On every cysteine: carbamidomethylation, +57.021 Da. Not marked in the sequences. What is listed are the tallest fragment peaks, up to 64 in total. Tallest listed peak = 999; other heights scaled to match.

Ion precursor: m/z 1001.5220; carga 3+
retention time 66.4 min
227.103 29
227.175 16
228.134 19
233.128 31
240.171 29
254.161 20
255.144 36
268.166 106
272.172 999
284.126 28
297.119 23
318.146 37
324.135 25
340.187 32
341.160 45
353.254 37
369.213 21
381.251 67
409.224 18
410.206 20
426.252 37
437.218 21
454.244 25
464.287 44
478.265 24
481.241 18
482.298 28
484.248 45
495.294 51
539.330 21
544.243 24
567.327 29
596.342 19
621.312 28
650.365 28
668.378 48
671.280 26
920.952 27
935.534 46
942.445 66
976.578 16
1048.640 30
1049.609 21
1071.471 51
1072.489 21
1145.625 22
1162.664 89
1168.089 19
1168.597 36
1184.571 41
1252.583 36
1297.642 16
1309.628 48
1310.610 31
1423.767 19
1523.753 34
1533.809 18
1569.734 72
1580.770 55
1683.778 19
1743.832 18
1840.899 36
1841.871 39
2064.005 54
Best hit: WPGILTPGLLNPYGPELLEGTYHPDPR (0.99)
Error: +3.5 ppm
Bond coverage: 16 of 26
Peak assignments:
227.103 29 [PE internal]
227.175 16 [IL internal]
228.134 19 [LN internal]
233.128 31 [?]
240.171 29 [?]
254.161 20 [y2-H2O]
255.144 36 [y2-NH3]
268.166 106 [PGI internal]
272.172 999 [y2]
284.126 28 [GPE internal]
297.119 23 [?]
318.146 37 [PYG internal]
324.135 25 [?]
340.187 32 [PEL internal]
341.160 45 [b3]
353.254 37 [?]
369.213 21 [LTPG internal]
381.251 67 [PGIL internal]
409.224 18 [?]
410.206 20 [?]
426.252 37 [a4]
437.218 21 [?]
454.244 25 [b4]
464.287 44 [?]
478.265 24 [?]
481.241 18 [?]
482.298 28 [PGILT internal]
484.248 45 [y4]
495.294 51 [PGLLN internal]
539.330 21 [a5]
544.243 24 [PYGPE internal]
567.327 29 [b5]
596.342 19 [?]
621.312 28 [y5]
650.365 28 [b6-H2O]
668.378 48 [b6]
671.280 26 [?]
920.952 27 [y16++]
935.534 46 [b9]
942.445 66 [y8]
976.578 16 [?]
1048.640 30 [?]
1049.609 21 [?]
1071.471 51 [y9]
1072.489 21 [?]
1145.625 22 [b11-NH3]
1162.664 89 [b11]
1168.089 19 [y21++]
1168.597 36 [y21++ isotope]
1184.571 41 [y10]
1252.583 36 [?]
1297.642 16 [y11]
1309.628 48 [?]
1310.610 31 [?]
1423.767 19 [?]
1523.753 34 [y13]
1533.809 18 [?]
1569.734 72 [?]
1580.770 55 [y14]
1683.778 19 [?]
1743.832 18 [y15]
1840.899 36 [y16]
1841.871 39 [?]
2064.005 54 [?]

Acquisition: organism=Streptomyces peucetius subsp. caesius. For digestion, trypsin was used. Which instrument and fragmentation? Q Exactive HF and HCD.